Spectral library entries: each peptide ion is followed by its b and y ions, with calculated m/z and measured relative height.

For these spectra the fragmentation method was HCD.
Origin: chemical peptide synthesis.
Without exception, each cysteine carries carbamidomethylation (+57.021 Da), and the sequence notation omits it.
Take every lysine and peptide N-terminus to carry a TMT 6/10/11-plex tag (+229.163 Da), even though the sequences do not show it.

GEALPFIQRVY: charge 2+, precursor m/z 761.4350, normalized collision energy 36
182.081 (Intensität 2) "y1"
281.150 (Intensität 3) "y2"
287.192 (Intensität 8) "b1"
416.234 (Intensität 29) "b2"
437.251 (Intensität 5) "y3"
487.271 (Intensität 50) "b3"
565.309 (Intensität 6) "y4"
600.355 (Intensität 100) "b4"
621.364 (Intensität 43) "b9++"
670.898 (Intensität 9) "b10++"
678.393 (Intensität 5) "y5"
697.408 (Intensität 7) "b5"
825.462 (Intensität 4) "y6"
844.477 (Intensität 55) "b6"
922.515 (Intensität 55) "y7"
957.561 (Intensität 20) "b7"
1035.599 (Intensität 11) "y8"
1085.619 (Intensität 8) "b8"
1106.636 (Intensität 22) "y9"
1235.678 (Intensität 6) "y10"

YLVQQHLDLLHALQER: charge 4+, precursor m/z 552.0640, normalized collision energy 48
175.119 (Intensität 39) "y1"
377.204 (Intensität 11) "y6++"
393.234 (Intensität 81) "b1"
432.220 (Intensität 15) "y3"
499.785 (Intensität 15) "b6++"
506.318 (Intensität 100) "b2"
545.304 (Intensität 35) "y4"
556.327 (Intensität 5) "b7++"
605.386 (Intensität 56) "b3"
613.840 (Intensität 49) "b8++"
616.341 (Intensität 58) "y5"
670.382 (Intensität 4) "b9++"
733.445 (Intensität 38) "b4"
753.400 (Intensität 20) "y6"
861.503 (Intensität 30) "b5"
866.484 (Intensität 7) "y7"
979.568 (Intensität 5) "y8"
1094.595 (Intensität 6) "y9"
1207.679 (Intensität 3) "y10"

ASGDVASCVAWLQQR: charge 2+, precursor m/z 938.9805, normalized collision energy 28
175.119 (Intensität 24) "y1"
301.207 (Intensität 34) "b1"
303.178 (Intensität 8) "y2"
388.239 (Intensität 13) "b2"
431.236 (Intensität 9) "y3"
445.261 (Intensität 5) "b3"
544.320 (Intensität 15) "y4"
560.288 (Intensität 100) "b4"
574.287 (Intensität 9) "y9++"
659.356 (Intensität 21) "b5"
730.393 (Intensität 35) "b6"
801.437 (Intensität 14) "y6"
817.425 (Intensität 13) "b7"
900.505 (Intensität 6) "y7"
977.456 (Intensität 9) "b8"
1060.536 (Intensität 9) "y8"
1076.524 (Intensität 12) "b9"
1147.568 (Intensität 32) "y9"
1218.605 (Intensität 14) "y10"
1317.673 (Intensität 24) "y11"
1333.641 (Intensität 6) "b11"
1576.754 (Intensität 5) "y14"

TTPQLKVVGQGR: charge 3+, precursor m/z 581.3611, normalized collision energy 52
175.119 (Intensität 63) "y1"
232.140 (Intensität 21) "y2"
331.218 (Intensität 90) "b1"
360.199 (Intensität 10) "y3"
417.220 (Intensität 38) "y4"
432.266 (Intensität 100) "b2"
486.811 (Intensität 4) "y7++"
516.289 (Intensität 29) "y5"
543.353 (Intensität 4) "y8++"
564.363 (Intensität 23) "b6++"
613.897 (Intensität 3) "b7++"
615.357 (Intensität 22) "y6"
655.909 (Intensität 7) "y10++"
657.377 (Intensität 36) "b4"
706.433 (Intensität 3) "y11++"
770.461 (Intensität 14) "b5"
972.615 (Intensität 3) "y7"
1085.699 (Intensität 3) "y8"
1310.811 (Intensität 3) "y10"

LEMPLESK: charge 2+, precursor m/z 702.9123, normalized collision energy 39
343.254 (Intensität 35) "b1"
376.276 (Intensität 19) "y1"
463.308 (Intensität 42) "y2"
472.297 (Intensität 100) "b2"
592.350 (Intensität 20) "y3"
603.337 (Intensität 49) "b3"
700.390 (Intensität 6) "b4"
705.434 (Intensität 8) "y4"
802.487 (Intensität 62) "y5"
813.474 (Intensität 8) "b5"
933.528 (Intensität 14) "y6"
942.517 (Intensität 10) "b6"
1029.549 (Intensität 3) "b7"
1062.570 (Intensität 10) "y7"

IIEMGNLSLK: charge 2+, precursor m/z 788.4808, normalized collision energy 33
343.254 (Intensität 100) "b1"
376.276 (Intensität 61) "y1"
456.338 (Intensität 48) "b2"
489.360 (Intensität 25) "y2"
576.392 (Intensität 37) "y3"
585.381 (Intensität 56) "b3"
689.476 (Intensität 14) "y4"
716.421 (Intensität 24) "b4"
773.443 (Intensität 11) "b5"
803.519 (Intensität 10) "y5"
860.540 (Intensität 31) "y6"
887.486 (Intensität 17) "b6"
991.581 (Intensität 26) "y7"
1000.570 (Intensität 12) "b7"
1087.602 (Intensität 23) "b8"
1120.623 (Intensität 19) "y8"
1200.686 (Intensität 5) "b9"
1233.707 (Intensität 24) "y9"

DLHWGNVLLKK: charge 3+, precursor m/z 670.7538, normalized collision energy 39
298.174 (Intensität 5) "b3++"
345.197 (Intensität 100) "b1"
367.270 (Intensität 2) "y2++"
376.276 (Intensität 42) "y1"
391.213 (Intensität 3) "b4++"
419.724 (Intensität 12) "b5++"
423.812 (Intensität 5) "y3++"
458.281 (Intensität 55) "b2"
476.746 (Intensität 18) "b6++"
480.355 (Intensität 4) "y4++"
526.280 (Intensität 5) "b7++"
529.889 (Intensität 3) "y5++"
595.340 (Intensität 59) "b3"
615.421 (Intensität 7) "y7++"
708.461 (Intensität 5) "y8++"
733.534 (Intensität 15) "y2"
776.990 (Intensität 3) "y9++"
781.419 (Intensität 8) "b4"
838.441 (Intensität 6) "b5"
846.618 (Intensität 14) "y3"
952.484 (Intensität 14) "b6"
959.702 (Intensität 11) "y4"
1051.552 (Intensität 8) "b7"
1058.770 (Intensität 2) "y5"
1164.636 (Intensität 4) "b8"
1229.835 (Intensität 10) "y7"
1277.720 (Intensität 4) "b9"
1415.914 (Intensität 3) "y8"